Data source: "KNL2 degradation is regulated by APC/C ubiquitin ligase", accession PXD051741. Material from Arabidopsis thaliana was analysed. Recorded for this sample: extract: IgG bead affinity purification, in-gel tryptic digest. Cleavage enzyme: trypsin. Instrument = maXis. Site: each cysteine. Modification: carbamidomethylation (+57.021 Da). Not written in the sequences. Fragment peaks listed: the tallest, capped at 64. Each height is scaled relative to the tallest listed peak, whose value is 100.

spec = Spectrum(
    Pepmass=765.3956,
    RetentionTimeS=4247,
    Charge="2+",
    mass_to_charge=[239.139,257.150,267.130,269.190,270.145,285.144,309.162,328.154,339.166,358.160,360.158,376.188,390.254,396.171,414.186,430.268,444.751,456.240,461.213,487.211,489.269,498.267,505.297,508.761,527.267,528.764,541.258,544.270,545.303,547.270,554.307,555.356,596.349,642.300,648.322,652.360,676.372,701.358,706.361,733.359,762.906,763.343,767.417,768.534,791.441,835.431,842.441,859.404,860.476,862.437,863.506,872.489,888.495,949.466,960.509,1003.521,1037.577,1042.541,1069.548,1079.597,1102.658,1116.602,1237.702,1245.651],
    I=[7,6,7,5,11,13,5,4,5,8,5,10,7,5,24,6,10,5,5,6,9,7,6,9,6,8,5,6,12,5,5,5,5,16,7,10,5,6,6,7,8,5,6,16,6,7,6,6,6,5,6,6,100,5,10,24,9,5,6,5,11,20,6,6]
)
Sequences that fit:
1. [Acetyl]-LEELDPFVEQIR - likely
Observed mass: 1528.777 Da
Matched peaks: 545.303 -> y4; 791.441 -> y6; 888.495 -> y7; 444.751 -> y7(2+); 1003.521 -> y8; 1116.602 -> y9; 1245.651 -> y10; 285.144 -> b2; 414.186 -> b3; 527.267 -> b4; 642.300 -> b5; 267.130 -> b2-18; 257.150 -> a2; 358.160 -> ELD internal; 360.158 -> DPF internal; 376.188 -> FVE internal